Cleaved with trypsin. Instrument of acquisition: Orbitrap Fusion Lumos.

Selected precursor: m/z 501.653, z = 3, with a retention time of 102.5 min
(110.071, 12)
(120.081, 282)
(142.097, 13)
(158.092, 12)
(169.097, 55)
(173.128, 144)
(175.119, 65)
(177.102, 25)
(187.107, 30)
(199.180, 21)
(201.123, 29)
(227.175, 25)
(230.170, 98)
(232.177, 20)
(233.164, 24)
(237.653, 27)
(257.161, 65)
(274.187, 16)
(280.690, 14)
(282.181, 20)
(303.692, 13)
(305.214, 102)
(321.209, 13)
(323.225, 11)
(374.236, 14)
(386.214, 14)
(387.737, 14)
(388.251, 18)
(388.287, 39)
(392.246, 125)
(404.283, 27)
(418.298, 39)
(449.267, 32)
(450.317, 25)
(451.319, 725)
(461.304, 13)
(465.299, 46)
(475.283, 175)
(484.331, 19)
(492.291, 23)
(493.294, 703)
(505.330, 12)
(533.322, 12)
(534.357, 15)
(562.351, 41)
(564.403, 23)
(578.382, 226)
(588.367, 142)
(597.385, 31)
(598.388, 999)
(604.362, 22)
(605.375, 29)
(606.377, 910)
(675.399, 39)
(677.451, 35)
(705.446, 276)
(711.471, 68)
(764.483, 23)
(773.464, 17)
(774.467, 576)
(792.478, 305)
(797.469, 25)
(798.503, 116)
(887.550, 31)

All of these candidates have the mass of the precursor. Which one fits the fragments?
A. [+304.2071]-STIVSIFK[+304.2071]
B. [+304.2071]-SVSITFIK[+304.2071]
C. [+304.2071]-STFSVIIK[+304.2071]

A fits best.

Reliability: 0.99
Assignments:
  451.32 y1
  598.39 y2
  711.47 y3
  798.50 y4
  392.25 b1
  493.29 b2
  606.38 b3
  705.45 b4
  792.48 b5
  475.28 b2-H2O
  588.37 b3-H2O
  774.47 b5-H2O
  887.55 b6-H2O
  465.30 a2
  578.38 a3
  677.45 a4
  764.48 a5
  169.10 internal VS-H2O
  173.13 internal SI-CO
  187.11 internal VS
  201.12 internal SI
  120.08 Imm-F
  305.21 tag ion